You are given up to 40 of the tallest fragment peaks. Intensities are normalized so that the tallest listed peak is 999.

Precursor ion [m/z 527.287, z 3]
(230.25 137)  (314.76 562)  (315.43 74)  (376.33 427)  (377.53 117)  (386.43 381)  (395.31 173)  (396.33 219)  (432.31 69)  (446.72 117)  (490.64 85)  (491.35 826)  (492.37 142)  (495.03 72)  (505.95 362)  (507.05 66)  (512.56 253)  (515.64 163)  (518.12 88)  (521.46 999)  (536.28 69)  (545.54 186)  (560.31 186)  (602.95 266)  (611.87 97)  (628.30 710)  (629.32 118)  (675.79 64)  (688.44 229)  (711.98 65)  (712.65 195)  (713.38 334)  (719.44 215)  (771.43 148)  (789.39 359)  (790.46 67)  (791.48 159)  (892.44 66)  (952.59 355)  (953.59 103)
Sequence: (tmt)-TTQQTYHDK(tmt)
Confidence: 0.99
Modified residues: a TMT 6/10/11-plex tag on the N-terminus and a TMT 6/10/11-plex tag on K9; Calculated monoisotopic mass: 1578.8408 Da; Matched intensity: 76%; Backbone bonds with an ion: 7 of 8; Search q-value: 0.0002; Source protein: Nucleolar GTP-binding protein 1 (PAPYR_7675, A0ABQ8UF03); Organism: Paratrimastix pyriformis; Measured neutral mass: 1578.839 Da; Stretches of unproven order: T1-T2
Labelled peaks: 376.33 -> y1+, 491.35 -> y2+, 628.30 -> y3+, 314.76 -> y3++, 791.48 -> y4+, 396.33 -> y4++, 892.44 -> y5+, 446.72 -> y5++, 432.31 -> b2+, 560.31 -> b3+, 688.44 -> b4+, 789.39 -> b5+, 395.31 -> b5++, 952.59 -> b6+, 545.54 -> b7++, 602.95 -> b8++, 771.43 -> b5-H2O+, 386.43 -> b5-H2O++, 536.28 -> b7-H2O++, 521.46 -> prec-H2O+++, 377.53 -> y1+ 13C, 492.37 -> y2+ 13C, 629.32 -> y3+ 13C, 790.46 -> b5+ 13C, 953.59 -> b6+ 13C

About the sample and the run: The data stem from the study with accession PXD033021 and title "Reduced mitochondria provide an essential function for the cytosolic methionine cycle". Source organism: Paratrimastix pyriformis. Sample details: material: cells; tmt channels: differential centrifugation subcellular fractions (LOPIT). The peptides result from digestion with trypsin. How were the spectra acquired? On Orbitrap Fusion, using CID. Fragments were measured at unit resolution, so match them within 0.5 m/z.